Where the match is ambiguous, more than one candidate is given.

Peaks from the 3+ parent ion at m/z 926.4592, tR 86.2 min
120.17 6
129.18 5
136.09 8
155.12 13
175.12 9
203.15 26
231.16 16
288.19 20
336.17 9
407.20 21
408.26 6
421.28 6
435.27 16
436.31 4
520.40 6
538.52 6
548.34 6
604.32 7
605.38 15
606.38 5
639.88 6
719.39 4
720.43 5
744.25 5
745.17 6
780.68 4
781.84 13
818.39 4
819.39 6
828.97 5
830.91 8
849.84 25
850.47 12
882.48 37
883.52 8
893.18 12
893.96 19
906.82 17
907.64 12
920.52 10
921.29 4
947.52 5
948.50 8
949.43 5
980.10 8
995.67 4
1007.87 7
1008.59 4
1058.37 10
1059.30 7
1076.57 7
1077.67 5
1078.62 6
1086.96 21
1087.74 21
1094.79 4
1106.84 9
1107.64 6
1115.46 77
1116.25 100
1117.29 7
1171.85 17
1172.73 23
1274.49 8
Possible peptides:
#1 VMGFIGGTSDRPAPISDKEVDAIMN[+0.9840]R: 0.90
Mods: deamidation on N25; Molecular formula: C118H193N33O40S2; Mass error: +1.2 ppm; Backbone bonds with an ion: 15 of 25; Residues the ladder does not order: V1-M2, T8-S9, D10-R11, P12-A13, P14-I15, S16-D17, D21-I23, M24-N25
Ion assignments:
120.17 6 imm. F
129.18 5 n/a
136.09 8 n/a
155.12 13 n/a
175.12 9 y1+
203.15 26 a2+
231.16 16 b2+
288.19 20 b3+
336.17 9 n/a
407.20 21 n/a
408.26 6 n/a
421.28 6 y3+
435.27 16 b4+
436.31 4 b4+ iso1
520.40 6 n/a
538.52 6 n/a
548.34 6 b5+
604.32 7 n/a
605.38 15 y5+ or b6+
606.38 5 n/a
639.88 6 y11++
719.39 4 n/a
720.43 5 y6+
744.25 5 n/a
745.17 6 y13++
780.68 4 n/a
781.84 13 y22+++
818.39 4 n/a
819.39 6 y7+
828.97 5 y15++
830.91 8 y23+++
849.84 25 y24+++
850.47 12 b9+
882.48 37 n/a
883.52 8 n/a
893.18 12 n/a
893.96 19 n/a
906.82 17 n/a
907.64 12 n/a
920.52 10 precursor-H2O+++
921.29 4 n/a
947.52 5 b10-H2O+
948.50 8 y8+
949.43 5 y8+ iso1
980.10 8 b19++
995.67 4 n/a
1007.87 7 n/a
1008.59 4 n/a
1058.37 10 y19++
1059.30 7 n/a
1076.57 7 y9+
1077.67 5 y9+ iso1
1078.62 6 n/a
1086.96 21 y20++ or b21++
1087.74 21 n/a
1094.79 4 n/a
1106.84 9 y21-H2O++
1107.64 6 n/a
1115.46 77 y21++
1116.25 100 n/a
1117.29 7 n/a
1171.85 17 n/a
1172.73 23 n/a
1274.49 8 n/a

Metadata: Peptides were generated by digestion with trypsin. Fragmentation: HCD; instrument: Orbitrap Fusion. MS2 resolution: low (0.5 m/z tolerance).